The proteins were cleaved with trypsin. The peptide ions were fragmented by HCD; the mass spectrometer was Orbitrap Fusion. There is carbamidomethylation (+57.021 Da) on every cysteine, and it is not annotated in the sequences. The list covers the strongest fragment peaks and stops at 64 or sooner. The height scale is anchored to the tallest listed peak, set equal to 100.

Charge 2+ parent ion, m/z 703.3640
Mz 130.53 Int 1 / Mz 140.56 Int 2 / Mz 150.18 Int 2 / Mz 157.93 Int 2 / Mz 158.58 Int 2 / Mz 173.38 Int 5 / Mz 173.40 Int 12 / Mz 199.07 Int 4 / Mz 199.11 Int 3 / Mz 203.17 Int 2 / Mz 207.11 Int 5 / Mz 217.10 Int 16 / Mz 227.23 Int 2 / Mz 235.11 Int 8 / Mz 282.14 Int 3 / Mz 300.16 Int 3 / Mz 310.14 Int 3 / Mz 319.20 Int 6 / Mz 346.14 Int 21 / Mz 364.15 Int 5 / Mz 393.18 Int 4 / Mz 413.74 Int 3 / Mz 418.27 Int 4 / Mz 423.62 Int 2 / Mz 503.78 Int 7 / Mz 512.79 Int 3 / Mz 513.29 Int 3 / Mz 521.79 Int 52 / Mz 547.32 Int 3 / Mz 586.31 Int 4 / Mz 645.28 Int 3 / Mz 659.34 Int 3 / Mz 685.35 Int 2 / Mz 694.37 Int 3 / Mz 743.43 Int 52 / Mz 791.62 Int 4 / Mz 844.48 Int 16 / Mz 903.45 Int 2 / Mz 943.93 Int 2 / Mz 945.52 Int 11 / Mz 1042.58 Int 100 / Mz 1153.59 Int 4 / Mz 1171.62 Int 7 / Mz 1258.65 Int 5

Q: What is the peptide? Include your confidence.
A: FSEPTTPVEVATK (confidence 99%)

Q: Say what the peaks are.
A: 199.11 = internal-PT, 207.11 = a2, 217.10 = b2-H2O, 235.11 = b2, 282.14 = internal-PTT-H2O, 300.16 = internal-PTT, 319.20 = y3, 346.14 = b3-H2O, 364.15 = b3, 413.74 = y8-H2O++, 418.27 = y4, 512.79 = y10-H2O++, 521.79 = y10++, 586.31 = y11++, 645.28 = b6-H2O, 743.43 = y7, 844.48 = y8, 945.52 = y9, 1042.58 = y10, 1171.62 = y11, 1258.65 = y12

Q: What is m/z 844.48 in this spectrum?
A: Ion y8 is the peak at m/z 844.48: the last 8 residues (TPVEVATK), charge 1+.